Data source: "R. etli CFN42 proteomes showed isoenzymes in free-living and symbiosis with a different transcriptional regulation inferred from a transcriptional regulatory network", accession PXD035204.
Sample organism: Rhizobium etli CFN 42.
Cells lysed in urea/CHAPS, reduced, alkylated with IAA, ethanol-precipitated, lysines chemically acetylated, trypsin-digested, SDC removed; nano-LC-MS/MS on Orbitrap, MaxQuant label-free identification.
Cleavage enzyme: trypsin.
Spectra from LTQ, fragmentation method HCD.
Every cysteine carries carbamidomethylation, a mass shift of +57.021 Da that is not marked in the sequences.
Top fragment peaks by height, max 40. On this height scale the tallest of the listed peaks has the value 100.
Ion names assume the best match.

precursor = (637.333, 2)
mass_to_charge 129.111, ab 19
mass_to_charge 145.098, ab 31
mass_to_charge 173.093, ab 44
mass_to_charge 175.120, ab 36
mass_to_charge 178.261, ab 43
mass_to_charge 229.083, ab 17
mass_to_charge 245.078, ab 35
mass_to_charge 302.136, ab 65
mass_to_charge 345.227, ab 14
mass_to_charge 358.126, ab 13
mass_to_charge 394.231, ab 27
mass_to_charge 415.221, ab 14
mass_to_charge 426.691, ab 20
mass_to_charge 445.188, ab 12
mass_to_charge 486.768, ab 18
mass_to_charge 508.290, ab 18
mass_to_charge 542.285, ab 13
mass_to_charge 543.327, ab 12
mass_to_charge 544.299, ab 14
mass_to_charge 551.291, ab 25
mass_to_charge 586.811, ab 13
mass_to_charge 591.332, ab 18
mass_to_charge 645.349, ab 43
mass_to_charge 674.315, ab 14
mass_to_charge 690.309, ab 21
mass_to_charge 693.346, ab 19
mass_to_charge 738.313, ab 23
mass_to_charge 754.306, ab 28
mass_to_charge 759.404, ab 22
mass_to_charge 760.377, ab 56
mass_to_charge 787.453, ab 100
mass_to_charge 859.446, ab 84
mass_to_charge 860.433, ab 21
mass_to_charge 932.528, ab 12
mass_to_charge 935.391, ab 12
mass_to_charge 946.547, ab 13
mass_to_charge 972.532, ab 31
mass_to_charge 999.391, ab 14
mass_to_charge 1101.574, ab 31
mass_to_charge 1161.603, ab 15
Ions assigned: 145.098 a2; 173.093 b2; 175.120 y1; 302.136 b3; 345.227 y3; 415.221 b4; 486.768 y8++; 508.290 y4; 542.285 y9-H2O++; 551.291 y9++; 586.811 y10++; 645.349 y5; 760.377 y6; 859.446 y7; 972.532 y8; 1101.574 y9
Match: TAEIVDHYGLR (prob. 99%)
PTMs: none; Molecular formula: C56H88N16O18; Theoretical neutral mass: 1272.6463 Da; Share of listed intensity explained: 50%; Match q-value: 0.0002; Protein's organism: Rhizobium etli; Precursor neutral mass: 1272.651 Da